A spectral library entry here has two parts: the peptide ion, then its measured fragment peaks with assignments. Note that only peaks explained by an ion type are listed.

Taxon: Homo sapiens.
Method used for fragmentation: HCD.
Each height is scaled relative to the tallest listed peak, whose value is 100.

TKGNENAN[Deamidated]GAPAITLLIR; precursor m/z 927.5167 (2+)
112.09 5 Imm-R-NH3
158.09 9 y1-NH3
175.12 51 y1
271.18 9 y2-NH3
282.18 8 PAI internal
288.20 5 y2
328.22 4 ITL internal
383.23 9 PAIT internal
384.26 7 y3-NH3
401.29 5 y3
496.31 4 PAITL internal
514.37 6 y4
563.77 4 b12²⁺
609.40 3 PAITLL internal
615.42 8 y5
670.84 4 b14²⁺
896.59 16 y8
918.51 7 prec-H2O²⁺
919.01 25 prec-NH3²⁺
1024.65 100 y10
1121.67 4 y11-H2O
1122.66 5 y11-NH3
1126.53 10 b12
1139.68 13 y11
1210.71 7 y12
1239.61 3 b13
1322.65 3 b14-H2O
1324.75 5 y13
1453.78 3 y14
1567.83 3 y15
1679.87 4 b17
How sure: fairly confident

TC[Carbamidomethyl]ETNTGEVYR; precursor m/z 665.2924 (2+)
102.06 13 Imm-E
112.09 2 Imm-R-NH3
133.04 12 Imm-C(cam)
136.08 2 Imm-Y
158.09 2 y1-NH3
175.12 25 y1
213.09 6 ET-H2O internal
216.10 7 TN internal
231.10 2 ET internal
234.09 29 a2
244.07 3 b2-H2O
262.09 100 b2
288.12 2 TGE internal
290.08 15 C[Carbamidomethyl]E internal
321.16 4 y2-NH3
338.18 23 y2
373.12 8 b3-H2O
391.13 30 b3
437.25 22 y3
474.16 6 b4-H2O
492.18 7 b4
566.30 8 y4
605.77 7 y10-H2O²⁺
614.76 5 y10²⁺
623.31 53 y5
656.28 5 prec-H2O²⁺
656.79 5 prec-H2O²⁺ isotope
706.35 3 y6-H2O
724.36 35 y6
821.38 11 y7-NH3
838.41 57 y7
921.44 5 y8-H2O
922.43 11 y8-NH3
939.45 82 y8
1050.48 22 y9-H2O
1051.48 22 y9-NH3
1068.49 98 y9
How sure: confident

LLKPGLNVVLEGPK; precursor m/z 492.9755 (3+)
127.09 5 PG-CO internal
129.10 87 y1-H2O
130.09 6 y1-NH3
147.11 5 y1
155.08 25 PG internal
185.16 16 VL-CO internal
186.12 12 NV-CO internal
199.18 58 a2
213.16 6 VL internal
214.12 6 NV internal
226.16 13 y2-H2O
227.18 19 b2
228.13 5 LN internal
242.18 4 LK internal
244.16 19 y2
268.16 11 PGL internal
283.18 5 y3-H2O
301.19 62 y3
382.21 21 PGLN internal
396.26 6 LKPG internal
412.22 17 y4-H2O
430.23 29 y4
481.27 16 PGLNV internal
543.31 88 y5
561.83 50 y11²⁺
580.34 5 PGLNVV internal
616.87 5 y12-H2O²⁺
617.37 11 y12-NH3²⁺
622.43 10 b6
625.88 37 y12²⁺
642.38 100 y6
736.47 35 b7
741.45 32 y7
835.53 14 b8
855.48 20 y8
1025.59 10 y10
1122.65 36 y11
How sure: confident

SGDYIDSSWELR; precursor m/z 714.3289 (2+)
102.06 6 Imm-E
117.07 4 a2
136.08 76 Imm-Y
145.06 22 b2
159.09 15 Imm-W
175.12 21 y1
249.16 13 YI-CO internal
251.10 18 DY-CO internal
260.09 78 b3
274.12 6 SW internal
277.15 5 YI internal
279.10 6 DY internal
288.20 14 y2
336.12 5 GDY internal
395.16 35 a4
403.16 13 SWE internal
417.25 7 y3
423.15 21 b4
508.24 11 a5
536.24 7 b5
603.32 8 y4
690.36 13 y5
777.39 42 y6
874.40 5 y7-H2O
892.41 100 y7
1005.50 41 y8
1168.56 9 y9
How sure: confident